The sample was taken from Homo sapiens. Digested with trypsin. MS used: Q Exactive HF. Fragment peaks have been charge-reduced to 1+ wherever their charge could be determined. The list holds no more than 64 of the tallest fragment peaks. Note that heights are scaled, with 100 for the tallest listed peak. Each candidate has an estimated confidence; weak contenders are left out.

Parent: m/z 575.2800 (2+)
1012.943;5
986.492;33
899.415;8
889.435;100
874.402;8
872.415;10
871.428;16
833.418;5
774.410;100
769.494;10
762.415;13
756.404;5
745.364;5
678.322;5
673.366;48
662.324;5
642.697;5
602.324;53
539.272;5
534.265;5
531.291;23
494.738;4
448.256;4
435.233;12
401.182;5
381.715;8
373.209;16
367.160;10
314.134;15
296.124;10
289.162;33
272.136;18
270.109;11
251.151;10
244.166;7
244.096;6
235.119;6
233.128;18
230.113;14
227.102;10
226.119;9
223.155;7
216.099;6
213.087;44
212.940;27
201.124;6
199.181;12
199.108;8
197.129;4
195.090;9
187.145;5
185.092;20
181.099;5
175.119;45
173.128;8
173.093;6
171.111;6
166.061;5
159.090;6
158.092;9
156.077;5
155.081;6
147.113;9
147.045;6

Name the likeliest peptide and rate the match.
YPDTAALENR 99%

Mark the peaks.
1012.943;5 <?>
986.492;33 <y9>
899.415;8 <?>
889.435;100 <y8>
874.402;8 <?>
872.415;10 <y8-NH3>
871.428;16 <y8-H2O>
833.418;5 <?>
774.410;100 <y7>
769.494;10 <?>
762.415;13 <?>
756.404;5 <y7-H2O>
745.364;5 <?>
678.322;5 <?>
673.366;48 <y6>
662.324;5 <?>
642.697;5 <?>
602.324;53 <y5>
539.272;5 <?>
534.265;5 <?>
531.291;23 <y4>
494.738;4 <?>
448.256;4 <?>
435.233;12 <?>
401.182;5 <y3-NH3>
381.715;8 <?>
373.209;16 <?>
367.160;10 <?>
314.134;15 <int(PDT)>
296.124;10 <int(PDT-H2O)>
289.162;33 <y2>
272.136;18 <y2-NH3>
270.109;11 <?>
251.151;10 <?>
244.166;7 <?>
244.096;6 <?>
235.119;6 <?>
233.128;18 <a2>
230.113;14 <?>
227.102;10 <?>
226.119;9 <?>
223.155;7 <?>
216.099;6 <?>
213.087;44 <int(PD)>
212.940;27 <?>
201.124;6 <?>
199.181;12 <?>
199.108;8 <?>
197.129;4 <?>
195.090;9 <?>
187.145;5 <?>
185.092;20 <int(PD-CO)>
181.099;5 <?>
175.119;45 <y1>
173.128;8 <?>
173.093;6 <int(TA)>
171.111;6 <?>
166.061;5 <?>
159.090;6 <?>
158.092;9 <y1-NH3>
156.077;5 <?>
155.081;6 <int(TA-H2O)>
147.113;9 <?>
147.045;6 <?>